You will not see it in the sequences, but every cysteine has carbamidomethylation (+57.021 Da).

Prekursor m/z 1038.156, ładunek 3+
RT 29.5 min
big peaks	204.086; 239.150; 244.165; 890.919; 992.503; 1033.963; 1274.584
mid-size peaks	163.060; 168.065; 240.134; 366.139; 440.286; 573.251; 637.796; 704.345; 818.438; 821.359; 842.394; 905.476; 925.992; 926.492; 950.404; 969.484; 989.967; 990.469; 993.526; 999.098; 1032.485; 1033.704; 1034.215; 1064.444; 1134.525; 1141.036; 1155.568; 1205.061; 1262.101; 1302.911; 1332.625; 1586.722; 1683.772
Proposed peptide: SSTESVIQSNTPTPPPSQPLNETAEEESR, good, 90%
Calculated mass: 3111.4480 Da; Share of listed intensity explained: 46%; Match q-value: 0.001; Precursor neutral mass: 3111.446 Da
Marked peaks: 890.919 = y16++, 1274.584 = y11+, 842.394 = y15++, 1332.625 = b13+, 637.796 = y11++, 990.469 = y18++ isotope, 1032.485 = prec-NH3+++, 1586.722 = y14+, 1064.444 = y9+, 1134.525 = b11+, 989.967 = y18++, 1205.061 = y22++, 1683.772 = y15+, 573.251 = b6-H2O+, 821.359 = y7+, 950.404 = y8+, 704.345 = b7+, 1141.036 = y21++

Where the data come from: Digested with trypsin. Fragment ions were generated by HCD.